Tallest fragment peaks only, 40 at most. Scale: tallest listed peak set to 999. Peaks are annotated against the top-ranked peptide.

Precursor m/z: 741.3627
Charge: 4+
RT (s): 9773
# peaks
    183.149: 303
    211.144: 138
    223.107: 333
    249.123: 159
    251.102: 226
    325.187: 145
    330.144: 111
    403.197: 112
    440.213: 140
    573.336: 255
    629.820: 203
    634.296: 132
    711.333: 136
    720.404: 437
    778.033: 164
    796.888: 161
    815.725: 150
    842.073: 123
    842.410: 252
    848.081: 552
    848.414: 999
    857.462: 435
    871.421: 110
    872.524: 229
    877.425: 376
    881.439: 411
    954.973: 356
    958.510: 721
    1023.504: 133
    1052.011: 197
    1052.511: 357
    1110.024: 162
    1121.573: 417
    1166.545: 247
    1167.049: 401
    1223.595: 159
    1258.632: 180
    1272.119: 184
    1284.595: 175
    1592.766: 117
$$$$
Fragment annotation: internal PL-CO = 183.149, internal PL = 211.144, internal YS-CO = 223.107, internal FT = 249.123, internal YS = 251.102, internal PLN = 325.187, b4-H2O = 403.197, internal PLND = 440.213, y5 = 573.336, y10^2 = 629.820, internal PLNDGH = 634.296, y6 = 720.404, y20^3 = 778.033, y21^3 = 815.725, b8-H2O = 842.410, y22^3 = 848.081, y22^3 13C = 848.414, y7 = 857.462, y15^2 = 881.439, y16^2 = 954.973, y8 = 958.510, y17^2 = 1023.504, y18^2 = 1052.011, y18^2 13C = 1052.511, y9 = 1121.573, y20^2 = 1166.545, y20^2 13C = 1167.049, y10 = 1258.632
Best candidate: AVYSPLNDGHFGLGFEHYTHFTSPIR
Est. probability: 0.99
Modifications: none
Calculated monoisotopic mass: 2961.4198 Da
Mass error: +0.6 ppm
Bonds covered: 13 of 25
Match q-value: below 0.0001
Protein: Ribonuclease R (rnr, Q8KF23)
Neutral mass: 2961.422 Da

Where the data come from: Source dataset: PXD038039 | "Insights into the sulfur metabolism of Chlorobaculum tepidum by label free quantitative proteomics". The sample analysed here came from Chlorobaculum tepidum TLS. The sample: material: whole cell lysate; time: 20 hours post incubation. Digestion was done with trypsin. Acquired with HCD fragmentation.